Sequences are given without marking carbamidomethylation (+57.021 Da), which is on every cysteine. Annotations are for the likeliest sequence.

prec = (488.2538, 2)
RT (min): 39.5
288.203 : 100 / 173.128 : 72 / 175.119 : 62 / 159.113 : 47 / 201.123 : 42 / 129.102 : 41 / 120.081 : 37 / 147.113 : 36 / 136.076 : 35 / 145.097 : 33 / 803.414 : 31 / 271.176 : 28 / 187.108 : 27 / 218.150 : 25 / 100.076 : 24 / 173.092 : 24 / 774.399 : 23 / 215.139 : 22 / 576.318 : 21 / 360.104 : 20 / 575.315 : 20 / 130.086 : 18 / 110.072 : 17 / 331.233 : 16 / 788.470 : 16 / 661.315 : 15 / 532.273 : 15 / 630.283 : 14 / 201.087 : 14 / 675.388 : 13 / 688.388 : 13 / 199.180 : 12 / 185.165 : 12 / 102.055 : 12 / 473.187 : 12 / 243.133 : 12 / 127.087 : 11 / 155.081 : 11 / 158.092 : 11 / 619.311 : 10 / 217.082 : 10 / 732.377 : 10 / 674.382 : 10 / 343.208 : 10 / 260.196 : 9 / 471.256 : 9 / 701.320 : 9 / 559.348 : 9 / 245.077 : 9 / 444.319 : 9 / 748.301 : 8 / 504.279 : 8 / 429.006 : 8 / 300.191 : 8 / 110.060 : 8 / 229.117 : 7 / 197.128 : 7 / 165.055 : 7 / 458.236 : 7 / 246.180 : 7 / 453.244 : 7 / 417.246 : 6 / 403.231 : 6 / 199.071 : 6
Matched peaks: 102.055 (immonium E), 129.102 (y1-18), 130.086 (y1-17), 145.097 (a2), 147.113 (y1), 155.081 (b2-18), 173.092 (b2), 201.123 (y2-17), 218.150 (y2), 331.233 (y3), 360.104 (internal DED), 444.319 (y4), 473.187 (internal DEDI), 559.348 (y5), 688.388 (y6), 803.414 (y7)
Call: ATDEDILAK (99%)
Formula: C41H70N10O17
Theoretical neutral mass: 974.4920 Da
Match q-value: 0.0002
Protein match: Lipopolysaccharide-responsive and beige-like anchor protein (LRBA, P50851)
Position in protein: 2027-2035
Species: Homo sapiens
Neutral mass: 974.493 Da
Order not fixed by the main ion series: A1-T2

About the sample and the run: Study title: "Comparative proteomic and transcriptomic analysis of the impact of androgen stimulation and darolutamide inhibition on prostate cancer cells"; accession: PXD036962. Sample organism: Homo sapiens. Experimental condition: strain: VCaP; material: prostate cancer cell line. Enzyme used for proteolysis: trypsin. Acquisition: HCD on Q Exactive Plus.